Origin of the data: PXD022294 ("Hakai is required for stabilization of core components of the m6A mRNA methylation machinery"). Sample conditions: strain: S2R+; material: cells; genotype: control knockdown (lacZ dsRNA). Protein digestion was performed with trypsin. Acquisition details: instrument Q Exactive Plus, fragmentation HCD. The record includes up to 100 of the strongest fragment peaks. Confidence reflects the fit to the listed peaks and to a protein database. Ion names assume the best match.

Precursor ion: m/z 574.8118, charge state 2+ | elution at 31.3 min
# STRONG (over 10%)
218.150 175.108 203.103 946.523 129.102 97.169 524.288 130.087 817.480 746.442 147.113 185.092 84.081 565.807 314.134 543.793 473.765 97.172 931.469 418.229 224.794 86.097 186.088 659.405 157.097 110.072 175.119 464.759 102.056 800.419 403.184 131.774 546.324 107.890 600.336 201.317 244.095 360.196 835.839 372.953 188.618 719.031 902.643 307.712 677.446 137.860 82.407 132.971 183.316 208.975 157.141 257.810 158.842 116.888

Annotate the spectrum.
immonium K-NH3 = 84.08; immonium L/I = 86.10; immonium E = 102.06; y1-H2O = 129.10; y1-NH3 = 130.09; y1 = 147.11; a2 = 175.11; b2-H2O = 185.09; b2 = 203.10; y2 = 218.15; b3-H2O = 314.13; b4 = 403.18; y4 = 418.23; y9-H2O(2+) = 464.76; y9(2+) = 473.77; y10(2+) = 524.29; y5 = 546.32; parent-H2O(2+) = 565.81; y6 = 659.41; y7 = 746.44; y8 = 817.48; b9 = 931.47; y9 = 946.52

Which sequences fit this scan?
TTEASLKAEAK (99%)

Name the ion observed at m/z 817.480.
What appears at m/z 817.480 is y8, namely the last 8 residues (ASLKAEAK), charge 1+.